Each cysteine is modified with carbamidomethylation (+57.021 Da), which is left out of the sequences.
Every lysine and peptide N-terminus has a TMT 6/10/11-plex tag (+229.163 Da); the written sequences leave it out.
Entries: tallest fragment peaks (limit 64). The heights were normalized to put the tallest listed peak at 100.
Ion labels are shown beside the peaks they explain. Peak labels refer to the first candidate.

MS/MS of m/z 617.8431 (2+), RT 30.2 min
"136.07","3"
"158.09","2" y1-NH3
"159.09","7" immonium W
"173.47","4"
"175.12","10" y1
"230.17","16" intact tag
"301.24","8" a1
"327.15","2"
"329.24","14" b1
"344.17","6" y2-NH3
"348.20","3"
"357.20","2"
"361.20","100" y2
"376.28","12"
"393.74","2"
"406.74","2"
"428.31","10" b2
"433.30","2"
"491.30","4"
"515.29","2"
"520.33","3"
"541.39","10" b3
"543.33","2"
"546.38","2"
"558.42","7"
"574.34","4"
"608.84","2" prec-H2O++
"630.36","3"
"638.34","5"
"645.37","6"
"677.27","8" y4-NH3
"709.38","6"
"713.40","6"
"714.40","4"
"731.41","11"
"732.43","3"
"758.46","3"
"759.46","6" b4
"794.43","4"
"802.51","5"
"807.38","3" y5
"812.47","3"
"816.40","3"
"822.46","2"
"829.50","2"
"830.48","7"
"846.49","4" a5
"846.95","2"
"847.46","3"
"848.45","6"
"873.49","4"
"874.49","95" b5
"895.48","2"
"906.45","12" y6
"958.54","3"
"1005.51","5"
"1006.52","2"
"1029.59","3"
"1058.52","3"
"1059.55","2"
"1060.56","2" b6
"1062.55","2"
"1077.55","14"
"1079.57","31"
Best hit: VVLW[+31.9898]DWR (probable)
Modified residues: dioxidation on W4
Elemental formula: C56[13C]4H88N13[15N]O14
Matched intensity: 60%
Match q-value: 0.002
Source protein: Ion transport domain-containing protein (CHLRE_10g434600v5, A0A2K3DA34)
Taxon: Chlamydomonas reinhardtii
Residues the ladder does not order: none

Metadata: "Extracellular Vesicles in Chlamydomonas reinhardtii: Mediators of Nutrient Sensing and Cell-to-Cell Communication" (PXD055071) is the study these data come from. The sample analysed here came from Chlamydomonas reinhardtii. Conditions of this sample: material: extracellular vesicles from culture medium. The proteins were cleaved with trypsin. For these measurements the instrument was Orbitrap Fusion and fragmentation was done by HCD.